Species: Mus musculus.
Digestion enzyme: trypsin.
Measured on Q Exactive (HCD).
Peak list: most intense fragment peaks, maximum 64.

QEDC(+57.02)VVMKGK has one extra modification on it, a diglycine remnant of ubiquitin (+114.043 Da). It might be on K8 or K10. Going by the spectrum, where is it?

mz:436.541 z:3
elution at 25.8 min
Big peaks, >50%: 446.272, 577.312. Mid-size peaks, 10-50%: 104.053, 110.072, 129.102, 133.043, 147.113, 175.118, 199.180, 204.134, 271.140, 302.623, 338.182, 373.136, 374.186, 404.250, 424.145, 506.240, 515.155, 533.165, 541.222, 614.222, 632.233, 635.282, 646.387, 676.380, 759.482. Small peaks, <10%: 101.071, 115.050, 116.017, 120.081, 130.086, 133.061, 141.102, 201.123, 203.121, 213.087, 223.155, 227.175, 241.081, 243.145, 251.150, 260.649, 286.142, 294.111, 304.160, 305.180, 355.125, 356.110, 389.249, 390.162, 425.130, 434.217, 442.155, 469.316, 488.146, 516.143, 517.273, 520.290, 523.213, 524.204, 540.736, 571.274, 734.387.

A fit to y1 at 147.113 and y2 at 204.134 is obtained with K8 and not with K10. The modification lies on K8, hence QEDC(+57.02)VVMK(+114.04)GK.

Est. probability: 99%
Annotated peaks: 101.071 is a1; 104.053 is imm M; 129.102 is y1-H2O; 130.086 is y1-NH3; 133.043 is imm C(cam); 147.113 is y1; 204.134 is y2; 241.081 is b2-NH3; 355.125 is b3-H2O; 356.110 is b3-NH3; 373.136 is b3; 374.186 is int(MK(+114.04)); 446.272 is y3; 515.155 is b4-H2O; 516.143 is b4-NH3; 533.165 is b4; 577.312 is y4; 614.222 is b5-H2O; 632.233 is b5; 676.380 is y5